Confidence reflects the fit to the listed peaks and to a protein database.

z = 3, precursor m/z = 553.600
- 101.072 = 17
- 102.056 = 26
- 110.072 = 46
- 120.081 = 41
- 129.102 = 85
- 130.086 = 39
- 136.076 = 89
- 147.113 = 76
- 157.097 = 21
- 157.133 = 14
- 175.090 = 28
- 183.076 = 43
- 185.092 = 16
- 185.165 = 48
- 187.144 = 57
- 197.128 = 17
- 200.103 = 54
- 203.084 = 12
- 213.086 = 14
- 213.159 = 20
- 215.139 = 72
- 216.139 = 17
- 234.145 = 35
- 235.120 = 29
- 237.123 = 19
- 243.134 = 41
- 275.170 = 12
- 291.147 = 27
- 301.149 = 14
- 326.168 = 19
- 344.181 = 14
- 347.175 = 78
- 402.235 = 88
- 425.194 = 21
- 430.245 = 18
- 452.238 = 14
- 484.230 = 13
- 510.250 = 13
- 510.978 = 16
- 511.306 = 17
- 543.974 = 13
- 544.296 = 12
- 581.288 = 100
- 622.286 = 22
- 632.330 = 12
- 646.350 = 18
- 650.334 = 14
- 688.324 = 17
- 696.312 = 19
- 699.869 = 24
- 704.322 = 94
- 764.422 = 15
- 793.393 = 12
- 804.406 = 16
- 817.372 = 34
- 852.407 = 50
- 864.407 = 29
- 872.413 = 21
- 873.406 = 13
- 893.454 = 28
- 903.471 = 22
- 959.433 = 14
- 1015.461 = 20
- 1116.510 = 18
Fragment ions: 101.072 [Imm-Q] | 102.056 [Imm-E] | 110.072 [Imm-H] | 129.102 [y(1)-H2O] | 130.086 [y(1)-NH3] | 136.076 [Imm-Y] | 147.113 [y(1)] | 183.076 [b(2)-NH3] | 200.103 [b(2)] | 291.147 [y(5)^2] | 301.149 [b(3)] | 326.168 [TLE-H2O internal] | 344.181 [TLE internal] | 347.175 [y(3)] | 484.230 [y(4)] | 581.288 [y(5)] | 696.312 [y(6)] | 852.407 [y(8)] | 864.407 [b(8)] | 1015.461 [y(9)] | 1116.510 [y(10)]
Best candidate: AQTLETYGVDPHPCK (prob. 0.99)
Chemical formula: C72H111N19O24S
Explained intensity: 44%
Backbone bonds with an ion: 11 of 14
Protein: FERM domain-containing protein 5 (Frmd5, Q6P5H6)
Protein positions: 199-213
Stretches of unproven order: A1-Q2, L4-E5, P13-C14

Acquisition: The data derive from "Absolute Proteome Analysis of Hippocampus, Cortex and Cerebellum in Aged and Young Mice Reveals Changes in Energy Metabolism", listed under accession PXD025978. The sample was prepared from Mus musculus. Recorded for this sample: strain: C57BL/10J; extract: SDS lysate, MED FASP LysC and trypsin digest. Protease used: trypsin. Mass spectrometer Q Exactive HF, fragmentation HCD.